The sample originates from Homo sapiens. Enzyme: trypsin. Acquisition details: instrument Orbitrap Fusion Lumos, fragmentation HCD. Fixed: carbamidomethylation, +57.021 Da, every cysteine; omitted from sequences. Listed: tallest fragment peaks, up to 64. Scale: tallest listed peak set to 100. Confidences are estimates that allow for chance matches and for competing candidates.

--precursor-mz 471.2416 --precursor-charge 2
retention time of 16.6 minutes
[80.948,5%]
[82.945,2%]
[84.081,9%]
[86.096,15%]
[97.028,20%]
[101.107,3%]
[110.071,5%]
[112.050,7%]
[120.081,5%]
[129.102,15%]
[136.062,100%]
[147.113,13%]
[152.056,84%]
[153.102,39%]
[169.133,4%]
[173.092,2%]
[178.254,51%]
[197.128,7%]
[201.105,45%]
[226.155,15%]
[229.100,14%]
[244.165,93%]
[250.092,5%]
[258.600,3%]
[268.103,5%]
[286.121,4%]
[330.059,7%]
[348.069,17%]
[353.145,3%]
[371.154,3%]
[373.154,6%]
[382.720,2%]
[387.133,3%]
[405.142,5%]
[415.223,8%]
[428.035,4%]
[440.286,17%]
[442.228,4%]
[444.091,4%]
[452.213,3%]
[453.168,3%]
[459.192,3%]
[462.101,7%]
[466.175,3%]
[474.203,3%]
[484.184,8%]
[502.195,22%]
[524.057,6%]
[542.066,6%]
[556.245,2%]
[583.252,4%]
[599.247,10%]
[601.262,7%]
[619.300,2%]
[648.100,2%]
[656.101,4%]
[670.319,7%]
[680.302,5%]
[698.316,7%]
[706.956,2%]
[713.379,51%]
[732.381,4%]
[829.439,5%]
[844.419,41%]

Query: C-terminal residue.
Lysine, i.e. K.

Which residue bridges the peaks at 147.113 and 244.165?
It works out to 97.052, which fits proline (P) (residue mass 97.053).

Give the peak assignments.
147.113  y1
244.165  y2
440.286  y4
713.379  y7
844.419  y8
229.100  b2
286.121  b3
373.154  b4
502.195  b5
599.247  b6
698.316  b7
129.102  y1-18
226.155  y2-18
484.184  b5-18
680.302  b7-18
201.105  a2
474.203  a5
670.319  a7
371.154  int. GSEP
405.142  int. MGSE
84.081  imm. K-17
101.107  imm. K

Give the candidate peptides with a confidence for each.
- PMGSEPVPK 0.99

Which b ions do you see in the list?
b2, b3, b4, b5, b6 and b7.

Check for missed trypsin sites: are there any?
There are none.